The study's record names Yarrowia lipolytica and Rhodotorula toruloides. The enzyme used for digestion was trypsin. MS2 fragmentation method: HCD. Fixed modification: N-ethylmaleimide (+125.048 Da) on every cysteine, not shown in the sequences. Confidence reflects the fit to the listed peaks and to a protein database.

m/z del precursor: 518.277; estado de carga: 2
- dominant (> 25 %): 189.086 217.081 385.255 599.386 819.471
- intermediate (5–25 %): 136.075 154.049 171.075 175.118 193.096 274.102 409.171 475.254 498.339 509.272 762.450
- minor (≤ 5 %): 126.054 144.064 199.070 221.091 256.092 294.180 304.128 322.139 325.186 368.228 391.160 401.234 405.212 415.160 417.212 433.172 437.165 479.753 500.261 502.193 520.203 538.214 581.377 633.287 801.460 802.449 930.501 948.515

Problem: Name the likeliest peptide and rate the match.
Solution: SEGYTLPLR [secure, 99%]

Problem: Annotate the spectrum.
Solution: immonium Y at 136.075; y1 at 175.118; a2 at 189.086; GY-CO internal at 193.096; b2-H2O at 199.070; b2 at 217.081; GY internal at 221.091; b3-H2O at 256.092; b3 at 274.102; GYT-H2O internal at 304.128; GYT internal at 322.139; y3-NH3 at 368.228; y3 at 385.255; y7-H2O++ at 401.234; a4 at 409.171; b4 at 437.165; YTLP internal at 475.254; y4 at 498.339; p-H2O++ at 509.272; b5-H2O at 520.203; b5 at 538.214; y5-H2O at 581.377; y5 at 599.386; b6-H2O at 633.287; y6 at 762.450; y7-H2O at 801.460; y7-NH3 at 802.449; y7 at 819.471; y8-H2O at 930.501; y8 at 948.515

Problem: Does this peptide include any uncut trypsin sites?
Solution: No.

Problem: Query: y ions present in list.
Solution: y1, y3, y4, y5, y6, y7 and y8.